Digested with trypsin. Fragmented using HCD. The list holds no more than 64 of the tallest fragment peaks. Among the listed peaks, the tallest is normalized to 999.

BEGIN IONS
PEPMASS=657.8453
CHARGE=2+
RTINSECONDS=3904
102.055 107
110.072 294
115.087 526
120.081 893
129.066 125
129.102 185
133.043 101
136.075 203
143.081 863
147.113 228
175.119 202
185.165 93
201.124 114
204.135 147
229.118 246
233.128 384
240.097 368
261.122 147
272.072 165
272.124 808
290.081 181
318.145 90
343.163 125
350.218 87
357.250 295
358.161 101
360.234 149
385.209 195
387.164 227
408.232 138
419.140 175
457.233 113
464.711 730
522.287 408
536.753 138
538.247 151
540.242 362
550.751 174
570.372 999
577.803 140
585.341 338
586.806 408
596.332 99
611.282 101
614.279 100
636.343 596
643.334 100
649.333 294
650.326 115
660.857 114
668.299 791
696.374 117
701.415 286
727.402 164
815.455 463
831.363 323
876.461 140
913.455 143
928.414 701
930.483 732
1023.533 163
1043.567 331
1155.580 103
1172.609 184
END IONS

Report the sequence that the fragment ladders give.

Precursor neutral mass is 1313.676 Da (m/z 657.8453, charge state 2+).

Stepping through the y ions from the C-terminus, beginning from water plus a proton (19.018):
y1 147.113: +128.095 = K
y2 204.135: +57.022 = G
y3 360.234: +156.099 = R
y5 570.372: +210.138 = tentatively L/I + P, order unknown
y6 701.415: +131.043 = M
y7 815.455: +114.040 = N
y8 930.483: +115.028 = D
y9 1043.567: +113.084 = L/I
y10 1172.609: +129.042 = E
Subtract the last y ion from the whole peptide (MH+): 142.07 = tentatively A + A

b ladder as read from the N-terminus, with a proton (1.007) as the base:
b 143.081: +142.074 = tentatively A + A
b 272.124: +129.043 = E
b 385.209: +113.085 = L/I
b 614.279: +229.070 = tentatively D + N, order unknown

Partial sequence: {142.074}ELDNM{210.138}RGK. Each L may be isoleucine.

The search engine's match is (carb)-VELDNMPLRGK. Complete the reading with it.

142.074: (carb)-V, 142.074 by calculation
210.138: PL, 210.137 by calculation
Peptide mass: 1313.676 Da (calculated).

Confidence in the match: secure, 99%
Fragment matches: 102.055 -> immonium E, 115.087 -> a1, 129.102 -> y1-H2O, 143.081 -> b1, 147.113 -> y1, 201.124 -> int(LD-CO), 204.135 -> y2, 229.118 -> int(LD), 272.124 -> b2, 343.163 -> int(LDN), 358.161 -> int(ELD), 360.234 -> y3, 385.209 -> b3, 408.232 -> y7^2+, 457.233 -> y8-NH3^2+, 522.287 -> y9^2+, 570.372 -> y5, 577.803 -> y10-H2O^2+, 586.806 -> y10^2+, 614.279 -> b5, 649.333 -> prec-NH3^2+, 701.415 -> y6, 815.455 -> y7, 913.455 -> y8-NH3, 930.483 -> y8, 1043.567 -> y9, 1155.580 -> y10-NH3, 1172.609 -> y10